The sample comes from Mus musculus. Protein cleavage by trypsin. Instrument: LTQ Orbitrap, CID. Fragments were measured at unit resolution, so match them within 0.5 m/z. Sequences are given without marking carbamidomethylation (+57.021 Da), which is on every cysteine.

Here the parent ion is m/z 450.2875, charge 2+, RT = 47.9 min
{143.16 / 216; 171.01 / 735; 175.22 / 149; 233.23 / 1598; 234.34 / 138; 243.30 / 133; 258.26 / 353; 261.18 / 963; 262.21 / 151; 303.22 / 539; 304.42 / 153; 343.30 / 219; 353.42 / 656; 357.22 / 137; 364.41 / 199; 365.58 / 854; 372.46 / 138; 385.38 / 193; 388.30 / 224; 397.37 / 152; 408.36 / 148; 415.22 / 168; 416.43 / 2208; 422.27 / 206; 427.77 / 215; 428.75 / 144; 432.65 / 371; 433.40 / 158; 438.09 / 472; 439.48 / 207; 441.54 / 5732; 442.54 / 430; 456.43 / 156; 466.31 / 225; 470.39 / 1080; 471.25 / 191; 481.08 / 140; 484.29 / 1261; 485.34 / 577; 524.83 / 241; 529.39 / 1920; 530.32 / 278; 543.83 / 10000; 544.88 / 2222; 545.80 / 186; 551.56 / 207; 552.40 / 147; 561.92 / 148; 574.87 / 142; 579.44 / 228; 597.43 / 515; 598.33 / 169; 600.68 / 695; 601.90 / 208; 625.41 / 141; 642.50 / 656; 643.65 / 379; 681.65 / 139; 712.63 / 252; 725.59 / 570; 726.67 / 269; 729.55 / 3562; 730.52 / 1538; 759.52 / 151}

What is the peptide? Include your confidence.
AVSLLLQR
Estimated probability: 99%

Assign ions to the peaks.
parent-H2O(2+) = 441.54; y6 = 729.55; y3 = 416.43; y4 = 529.39; y6 iso1 = 730.52; b5 = 484.29; y6(2+) = 365.58; b2 = 171.01; b4-H2O = 353.42; y5 = 642.50; b7 = 725.59; y2 = 303.22; b6 = 597.43; b3 = 258.26; y4 iso1 = 530.32; b7 iso1 = 726.67; b6-H2O = 579.44; b5-H2O = 466.31; a4 = 343.30; a2 = 143.16; b6 iso1 = 598.33

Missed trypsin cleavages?
Count: 0.

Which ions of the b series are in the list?
b2, b3, b5, b6 and b7.